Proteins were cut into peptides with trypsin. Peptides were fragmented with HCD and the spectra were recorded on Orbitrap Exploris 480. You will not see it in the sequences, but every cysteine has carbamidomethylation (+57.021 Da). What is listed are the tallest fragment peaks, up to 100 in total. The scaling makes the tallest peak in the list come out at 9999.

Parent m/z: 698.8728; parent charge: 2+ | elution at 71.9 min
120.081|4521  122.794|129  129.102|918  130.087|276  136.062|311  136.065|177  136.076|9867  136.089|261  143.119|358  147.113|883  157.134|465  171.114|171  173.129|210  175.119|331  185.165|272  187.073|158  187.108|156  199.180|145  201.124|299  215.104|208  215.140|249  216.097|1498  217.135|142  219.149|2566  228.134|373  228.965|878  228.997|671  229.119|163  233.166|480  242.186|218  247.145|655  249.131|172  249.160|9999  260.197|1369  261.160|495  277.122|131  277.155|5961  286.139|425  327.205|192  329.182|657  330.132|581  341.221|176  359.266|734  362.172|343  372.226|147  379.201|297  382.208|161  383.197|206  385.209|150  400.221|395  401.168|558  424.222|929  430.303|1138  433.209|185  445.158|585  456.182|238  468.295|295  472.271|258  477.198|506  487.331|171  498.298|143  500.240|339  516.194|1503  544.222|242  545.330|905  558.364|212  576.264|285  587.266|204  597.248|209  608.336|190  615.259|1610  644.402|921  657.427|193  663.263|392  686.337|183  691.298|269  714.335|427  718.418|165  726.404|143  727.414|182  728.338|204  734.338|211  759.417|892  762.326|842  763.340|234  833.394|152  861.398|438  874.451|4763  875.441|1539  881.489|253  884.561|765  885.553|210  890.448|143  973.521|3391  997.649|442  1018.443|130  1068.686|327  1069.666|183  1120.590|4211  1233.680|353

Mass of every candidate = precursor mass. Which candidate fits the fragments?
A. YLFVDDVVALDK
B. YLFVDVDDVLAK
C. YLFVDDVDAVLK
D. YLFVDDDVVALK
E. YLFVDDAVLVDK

YLFVDDVDAVLK, option C.

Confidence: 0.99
What each peak is:
mz,ion
120.08,F immonium
129.10,y1-H2O
130.09,y1-NH3
136.08,Y immonium
143.12,int AV-CO
147.11,y1
171.11,int AV
187.07,int DA
187.11,int VD-CO
215.10,int VD
219.15,int FV-CO
233.17,int LF-CO
242.19,y2-H2O
247.15,int FV
249.16,a2
260.20,y2
261.16,int LF
277.16,b2
286.14,int VDA
330.13,int VDD
359.27,y3
362.17,int FVD
385.21,int VDAV
401.17,int DVDA
424.22,b3
430.30,y4
445.16,int DDVD
477.20,int FVDD
545.33,y5
608.34,y11-H2O^2
644.40,y6
759.42,y7
874.45,y8
973.52,y9
1120.59,y10
1233.68,y11